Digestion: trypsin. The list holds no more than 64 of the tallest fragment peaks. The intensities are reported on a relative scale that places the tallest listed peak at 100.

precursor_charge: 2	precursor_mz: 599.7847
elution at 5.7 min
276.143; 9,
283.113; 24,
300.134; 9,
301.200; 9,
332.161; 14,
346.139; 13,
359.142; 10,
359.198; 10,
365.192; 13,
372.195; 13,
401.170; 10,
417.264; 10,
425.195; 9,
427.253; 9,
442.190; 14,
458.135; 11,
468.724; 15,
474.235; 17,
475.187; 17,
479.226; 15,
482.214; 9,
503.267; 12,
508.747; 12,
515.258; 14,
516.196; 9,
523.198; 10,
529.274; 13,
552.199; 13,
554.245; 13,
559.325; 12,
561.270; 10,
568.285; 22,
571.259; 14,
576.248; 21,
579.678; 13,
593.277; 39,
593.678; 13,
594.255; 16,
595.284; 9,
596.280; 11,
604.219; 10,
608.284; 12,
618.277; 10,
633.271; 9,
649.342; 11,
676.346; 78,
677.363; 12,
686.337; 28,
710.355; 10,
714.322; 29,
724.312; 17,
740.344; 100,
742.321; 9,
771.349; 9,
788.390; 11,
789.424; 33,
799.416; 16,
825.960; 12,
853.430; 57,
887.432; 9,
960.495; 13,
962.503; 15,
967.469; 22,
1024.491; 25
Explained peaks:
| m/z | ion |
|---|---|
| 365.192 | y(3)+ |
| 479.226 | y(4)+ |
| 593.277 | y(5)+ |
| 740.344 | y(6)+ |
| 853.430 | y(7)+ |
| 967.469 | y(8)+ |
| 1024.491 | y(9)+ |
| 346.139 | b(4)+ |
| 529.274 | y(5)-CH4SO+ |
| 576.248 | y(5)-NH3+ |
| 676.346 | y(6)-CH4SO+ |
| 960.495 | y(9)-CH4SO+ |
| 442.190 | b(5)-NH3+ |
| 300.134 | int. NNA |
Proposed peptides: {"SSGNLFNNAM(+15.99)K": "99%"}
Modified residues: oxidation on M10 | Elemental formula: C49H79N15O18S | Theoretical neutral mass: 1197.5448 Da | Precursor error: +8.4 ppm | Intensity explained: 40% | Bonds covered: 7 of 10 | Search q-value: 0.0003 | Measured neutral mass: 1197.555 Da | Order not fixed by the main ion series: A9-K11